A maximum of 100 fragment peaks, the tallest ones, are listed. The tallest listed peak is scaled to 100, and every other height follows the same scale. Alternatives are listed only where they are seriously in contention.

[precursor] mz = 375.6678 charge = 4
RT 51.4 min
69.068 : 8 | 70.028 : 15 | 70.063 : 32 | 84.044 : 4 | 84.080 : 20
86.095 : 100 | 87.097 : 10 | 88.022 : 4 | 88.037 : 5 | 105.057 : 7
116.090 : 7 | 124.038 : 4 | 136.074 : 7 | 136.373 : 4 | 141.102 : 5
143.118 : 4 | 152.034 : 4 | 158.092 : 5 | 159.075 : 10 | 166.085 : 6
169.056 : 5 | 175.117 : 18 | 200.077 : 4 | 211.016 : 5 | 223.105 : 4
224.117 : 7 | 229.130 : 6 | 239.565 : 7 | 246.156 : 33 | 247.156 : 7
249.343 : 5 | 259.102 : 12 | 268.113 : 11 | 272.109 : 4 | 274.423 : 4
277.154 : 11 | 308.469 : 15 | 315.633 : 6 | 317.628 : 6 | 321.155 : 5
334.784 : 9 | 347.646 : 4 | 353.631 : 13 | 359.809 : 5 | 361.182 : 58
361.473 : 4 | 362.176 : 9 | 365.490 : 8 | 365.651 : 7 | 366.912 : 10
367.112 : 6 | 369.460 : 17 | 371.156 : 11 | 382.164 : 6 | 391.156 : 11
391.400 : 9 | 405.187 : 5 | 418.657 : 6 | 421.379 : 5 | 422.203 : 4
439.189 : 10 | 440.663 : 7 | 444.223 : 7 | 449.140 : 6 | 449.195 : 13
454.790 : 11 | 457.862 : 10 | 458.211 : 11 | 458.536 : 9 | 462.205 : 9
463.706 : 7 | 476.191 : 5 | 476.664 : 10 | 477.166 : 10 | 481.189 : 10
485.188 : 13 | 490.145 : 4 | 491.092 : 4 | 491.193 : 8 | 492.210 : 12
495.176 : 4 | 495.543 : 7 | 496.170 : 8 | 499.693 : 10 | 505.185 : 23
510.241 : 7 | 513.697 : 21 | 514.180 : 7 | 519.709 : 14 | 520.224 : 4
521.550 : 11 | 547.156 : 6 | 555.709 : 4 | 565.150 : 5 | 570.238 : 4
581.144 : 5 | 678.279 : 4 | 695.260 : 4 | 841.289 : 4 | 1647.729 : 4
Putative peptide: QGYLDAAPDGIDAR with a calcium ion in place of two protons (+37.947 Da) (unlocalised) (tentative, 40%)
Neutral mass: 1498.642 Da
Ions assigned: y1 175.117; y2 246.156; y3 361.182; y7^2 391.156; y9^2 462.205; y10^2 519.709; y2-NH3 229.130; b4-H2O 444.223; a2 158.092; a3 321.155; imm P 70.063; imm Q-NH3 84.044; imm L/I 86.095; imm Y 136.074; imm L/I isotope 87.097

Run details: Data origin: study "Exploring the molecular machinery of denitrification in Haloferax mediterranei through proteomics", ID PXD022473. Sample source (organism): Haloferax mediterranei ATCC 33500. Recorded for this sample: strain: R-4 (ATCC 33500); material: membrane fraction (detergent micelles); genotype: wild type; treatment: anaerobic with 50 mM nitrate (denitrifying); time: 6 days anaerobic incubation; medium: 20% salt water with 0.5% yeast extract; extract: Triton X-100 solubilised membrane proteins; method: reversed-phase peptide LC, positive ESI QTOF, Auto MS/MS. The protein sample was treated with trypsin for digestion. Fragmentation = CID.